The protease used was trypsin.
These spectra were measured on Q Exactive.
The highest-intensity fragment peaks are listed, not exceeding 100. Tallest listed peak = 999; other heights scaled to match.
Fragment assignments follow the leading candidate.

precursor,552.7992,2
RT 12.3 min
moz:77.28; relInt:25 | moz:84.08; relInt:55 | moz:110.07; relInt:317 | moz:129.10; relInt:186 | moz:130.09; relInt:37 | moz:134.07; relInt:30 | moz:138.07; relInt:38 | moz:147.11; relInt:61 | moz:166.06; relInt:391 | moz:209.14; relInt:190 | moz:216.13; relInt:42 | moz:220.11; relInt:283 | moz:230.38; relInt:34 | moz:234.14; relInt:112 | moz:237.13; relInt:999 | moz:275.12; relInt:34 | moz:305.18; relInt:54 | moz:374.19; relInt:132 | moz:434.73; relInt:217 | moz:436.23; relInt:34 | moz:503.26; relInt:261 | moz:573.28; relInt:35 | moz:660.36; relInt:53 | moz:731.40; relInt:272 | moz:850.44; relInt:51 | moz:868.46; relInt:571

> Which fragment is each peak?
Imm-K-NH3 84.08; Imm-H 110.07; y1-H2O+ 129.10; y1-NH3+ 130.09; y1+ 147.11; a2+ 209.14; y2-H2O+ 216.13; y2+ 234.14; b2+ 237.13; internal HH 275.12; y3+ 305.18; b3+ 374.19; y8++ 434.73; b8++ 436.23; y9++ 503.26; y6+ 660.36; y7+ 731.40; y8+ 868.46

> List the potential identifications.
#1 VHHANIQASK (prob. 99%)

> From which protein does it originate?
T-complex protein 1 subunit gamma (GSMUA_261060.1, A0A804J2E6, Musa acuminata), residues 20 to 29; it is shared, with other genes numbering 3.

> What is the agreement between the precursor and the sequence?
Theory gives m/z 552.7991; the error is then +0.2 ppm.

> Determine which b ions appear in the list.
b2, b3 and b8.